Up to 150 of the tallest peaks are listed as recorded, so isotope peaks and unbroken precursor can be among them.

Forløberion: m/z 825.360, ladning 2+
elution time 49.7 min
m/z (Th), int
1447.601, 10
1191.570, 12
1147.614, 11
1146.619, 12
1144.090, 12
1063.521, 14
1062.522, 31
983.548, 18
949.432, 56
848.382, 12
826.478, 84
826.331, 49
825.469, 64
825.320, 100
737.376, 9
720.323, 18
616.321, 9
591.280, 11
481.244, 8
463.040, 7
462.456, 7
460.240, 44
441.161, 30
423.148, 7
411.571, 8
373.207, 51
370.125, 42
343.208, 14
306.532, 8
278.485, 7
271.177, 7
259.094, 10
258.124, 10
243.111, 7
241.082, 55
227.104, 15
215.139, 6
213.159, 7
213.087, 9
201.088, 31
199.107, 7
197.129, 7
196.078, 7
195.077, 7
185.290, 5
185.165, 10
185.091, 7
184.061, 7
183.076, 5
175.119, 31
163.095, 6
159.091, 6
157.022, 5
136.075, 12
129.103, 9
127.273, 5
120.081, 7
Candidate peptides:
  EEEAELTQEMSPEK	99%
Taxon: Homo sapiens
Annotated peaks: 949.432: y8; 241.082: b2-H2O; 373.207: y3; 460.240: y4; 370.125: b3-H2O; 1062.522: y9; 201.088: EA internal; 441.161: b4-H2O; 720.323: y6; 227.104: PE internal; 1063.521: y9+i; 848.382: y7; 1191.570: y10; 591.280: y5; 259.094: b2; 129.103: y1-H2O; 199.107: PE-CO internal; 185.091: SP internal; 197.129: LT-H2O internal; 215.139: LT internal; 183.076: EA-H2O internal

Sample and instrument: Species sampled: Homo sapiens. For these spectra the fragmentation method was HCD.